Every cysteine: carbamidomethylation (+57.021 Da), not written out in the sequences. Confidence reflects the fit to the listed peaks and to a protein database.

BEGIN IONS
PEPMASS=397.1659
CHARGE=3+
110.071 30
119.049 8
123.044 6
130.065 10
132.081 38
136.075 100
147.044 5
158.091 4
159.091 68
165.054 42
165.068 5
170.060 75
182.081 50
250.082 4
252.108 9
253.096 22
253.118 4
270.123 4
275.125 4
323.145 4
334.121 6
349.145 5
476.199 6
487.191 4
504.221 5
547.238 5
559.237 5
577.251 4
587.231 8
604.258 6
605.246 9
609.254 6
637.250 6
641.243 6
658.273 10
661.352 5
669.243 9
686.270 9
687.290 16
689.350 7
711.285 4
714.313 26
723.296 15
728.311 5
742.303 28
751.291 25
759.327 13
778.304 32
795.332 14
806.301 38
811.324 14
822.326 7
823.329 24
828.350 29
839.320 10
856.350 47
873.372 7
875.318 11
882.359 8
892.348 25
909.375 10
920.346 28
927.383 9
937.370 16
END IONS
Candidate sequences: {"WM[+15.9949]QSHHNAY": "confident"}
Modifications: oxidation on M2
Calculated mass: 1188.4771 Da
Intensity explained: 44%
From protein: Gem-associated protein 8 (GEMIN8, Q9NWZ8)
Interpreted peaks:
* 136.075 = imm. Y
* 159.091 = imm. W
* 182.081 = y_1+
* 806.301 = b_6-NH3+
* 110.071 = imm. H
* 920.346 = b_7-NH3+
* 823.329 = b_6+
* 937.370 = b_7+
* 795.332 = a_6+
* 759.327 = b_6-CH4SO+
* 909.375 = a_7+
* 658.273 = a_5+
* 686.270 = b_5+
* 669.243 = b_5-NH3+
* 873.372 = b_7-CH4SO+
* 334.121 = b_2+
* 476.199 = int. SHHN
* 728.311 = y_6+
* 504.221 = y_4+
* 253.118 = y_2+
* 711.285 = y_6-NH3+
* 323.145 = int. HNA
* 487.191 = y_4-NH3+
* 270.123 = b_2-CH4SO+

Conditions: Sample conditions: organism: Homo sapiens infected with Mycobacterium bovis BCG; strain: THP-1; material: macrophage-like cells (PMA-differentiated); treatment: infection with BCG-GFP; extract: HLA class I-bound peptides (W6/32 immunoprecipitation); fraction: pooled even HPLC fractions. Digestion: none; peptides measured without protease treatment. MS used: Orbitrap Fusion Lumos.